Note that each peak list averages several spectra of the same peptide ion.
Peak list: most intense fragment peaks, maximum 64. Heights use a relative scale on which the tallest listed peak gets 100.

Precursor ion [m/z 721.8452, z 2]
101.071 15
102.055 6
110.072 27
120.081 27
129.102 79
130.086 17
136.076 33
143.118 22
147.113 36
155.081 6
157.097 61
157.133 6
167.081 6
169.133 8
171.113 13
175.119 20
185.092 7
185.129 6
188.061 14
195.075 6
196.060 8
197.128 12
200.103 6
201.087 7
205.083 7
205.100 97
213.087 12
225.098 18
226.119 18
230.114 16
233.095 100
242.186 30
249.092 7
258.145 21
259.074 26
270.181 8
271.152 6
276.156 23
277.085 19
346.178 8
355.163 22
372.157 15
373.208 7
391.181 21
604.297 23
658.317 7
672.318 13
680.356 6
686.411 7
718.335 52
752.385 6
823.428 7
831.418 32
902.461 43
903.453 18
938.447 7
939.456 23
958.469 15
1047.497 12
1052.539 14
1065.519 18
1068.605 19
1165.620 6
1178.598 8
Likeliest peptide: TML[Dioxidation]YAINGGVDEK
Reliability: very strong
Mods: dioxidation on L3 | Calculated mass: 1441.6759 Da | Cleavages seen: 9 of 12 | Protein match: Formate acetyltransferase 1 (pflB, P09373) | Location: 442-454 | Protein's organism: Escherichia coli | Residues the ladder does not order: T1-M2, G8-V10
What each peak is: 233.095: b2, 205.100: a2, 129.102: y1-H2O, 157.097: internal GV, 718.335: y7, 902.461: y9, 147.113: y1, 136.076: imm(Y), 831.418: y8, 604.297: y6, 276.156: y2, 258.145: y2-H2O, 391.181: y3, 903.453: y9 iso1, 1065.519: y10, 130.086: y1-NH3, 1047.497: y10-H2O, 185.129: internal AI, 102.055: imm(E), 157.133: internal AI-CO

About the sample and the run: The sample was taken from Escherichia coli. The method of fragmentation was HCD.